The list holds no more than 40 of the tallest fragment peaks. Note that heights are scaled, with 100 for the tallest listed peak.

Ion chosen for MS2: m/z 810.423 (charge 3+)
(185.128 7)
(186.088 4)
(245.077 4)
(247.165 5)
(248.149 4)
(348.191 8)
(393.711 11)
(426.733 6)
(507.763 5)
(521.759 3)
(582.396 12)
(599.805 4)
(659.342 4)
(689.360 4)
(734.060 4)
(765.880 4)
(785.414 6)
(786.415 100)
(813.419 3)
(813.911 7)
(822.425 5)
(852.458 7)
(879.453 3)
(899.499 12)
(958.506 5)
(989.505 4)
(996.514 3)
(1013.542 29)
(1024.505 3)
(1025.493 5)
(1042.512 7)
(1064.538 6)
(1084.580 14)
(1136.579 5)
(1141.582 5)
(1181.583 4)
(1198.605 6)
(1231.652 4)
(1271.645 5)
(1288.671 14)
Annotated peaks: 185.13 is y1, 186.09 is AN internal, 247.17 is b2-18, 248.15 is b2-17, 348.19 is y2, 393.71 is y6^2, 521.76 is b9^2, 599.81 is b11^2, 689.36 is y5, 765.88 is b14^2, 786.42 is y6, 813.42 is b15-18^2, 813.91 is b15-17^2, 822.43 is b7, 879.45 is b8, 899.50 is y7, 996.51 is y8-17, 1013.54 is y8, 1024.51 is b9-18, 1025.49 is b9-17, 1042.51 is b9, 1084.58 is y9, 1141.58 is b10, 1181.58 is b11-17, 1198.61 is b11, 1231.65 is y10, 1271.65 is y11-17, 1288.67 is y11
Likeliest peptide: QK(+8.01)PM(+15.99)EIAGYVGFANLPNQVYR(+10.01) - very high
Mods: a heavy SILAC label on K2, oxidation on M4 and a heavy SILAC label on R21 | Molecular formula: C97[13C]12H167N23[15N]6O31S | Matched intensity: 81% | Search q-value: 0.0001 | From protein: Protein peanut (pnut, P40797) | Taxon: Drosophila melanogaster | Measured neutral mass: 2428.247 Da | Stretches of unproven order: Q1-A7, N17-V19

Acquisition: The origin of the sample is Drosophila melanogaster. Sample conditions: strain: S2R+; material: cells; silac mix: Hakai knockdown (heavy) vs lacZ control knockdown (light), forward. Peptides were produced with trypsin as the protease. MS2 spectra: HCD, acquired on Q Exactive Plus.